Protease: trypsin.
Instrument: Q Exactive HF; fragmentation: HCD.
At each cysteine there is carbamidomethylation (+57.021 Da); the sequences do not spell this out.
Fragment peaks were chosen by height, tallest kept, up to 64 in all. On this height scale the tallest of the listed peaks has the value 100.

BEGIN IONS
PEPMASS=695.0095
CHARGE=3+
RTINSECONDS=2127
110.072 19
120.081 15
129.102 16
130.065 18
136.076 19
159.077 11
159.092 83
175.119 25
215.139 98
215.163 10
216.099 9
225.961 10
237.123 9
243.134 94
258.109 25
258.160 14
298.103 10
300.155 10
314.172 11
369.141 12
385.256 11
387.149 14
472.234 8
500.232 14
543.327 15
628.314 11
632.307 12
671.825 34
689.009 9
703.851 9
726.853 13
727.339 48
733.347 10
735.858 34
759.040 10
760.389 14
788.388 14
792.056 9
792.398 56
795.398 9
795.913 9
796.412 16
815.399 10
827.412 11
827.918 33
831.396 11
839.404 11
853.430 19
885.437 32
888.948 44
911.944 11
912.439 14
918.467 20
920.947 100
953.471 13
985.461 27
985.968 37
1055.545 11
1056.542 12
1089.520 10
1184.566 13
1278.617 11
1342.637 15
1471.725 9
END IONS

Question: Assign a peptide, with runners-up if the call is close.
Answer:
1. IEADAIQSAEHDM(ox)LSAPIR (firm, 99%)

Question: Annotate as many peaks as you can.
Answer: 920.947 y17^2 | 215.139 a2 | 243.134 b2 | 792.398 y14^2 | 727.339 y13-NH3^2 | 888.948 y17-CH4SO^2 | 985.968 y18^2 iso1 | 735.858 y13^2 | 671.825 y12^2 | 827.918 y15^2 | 885.437 y16^2 | 985.461 y18^2 | 175.119 y1 | 258.109 int ADA | 918.467 y8 | 853.430 y16-CH4SO^2 | 110.072 immonium H | 796.412 y15-CH4SO^2 iso1 | 1342.637 y12 | 543.327 y5 | 387.149 int EADA | 500.232 b5 | 912.439 y17-NH3^2 | 726.853 y13-H2O^2 | 953.471 y18-CH4SO^2 | 1184.566 y10 | 1056.542 y9 iso1 | 628.314 y11^2 | 159.077 int SA | 385.256 y3 | 1055.545 y9 | 911.944 y17-H2O^2 | 314.172 b3 | 300.155 int DAI | 216.099 int QS | 703.851 y13-CH4SO^2 | 795.913 y15-CH4SO^2 | 689.009 precursor-H2O^3

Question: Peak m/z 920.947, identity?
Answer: Assignment for m/z 920.947: y17^2, i.e. the last 17 residues (ADAIQSAEHDMLSAPIR), charge 2+.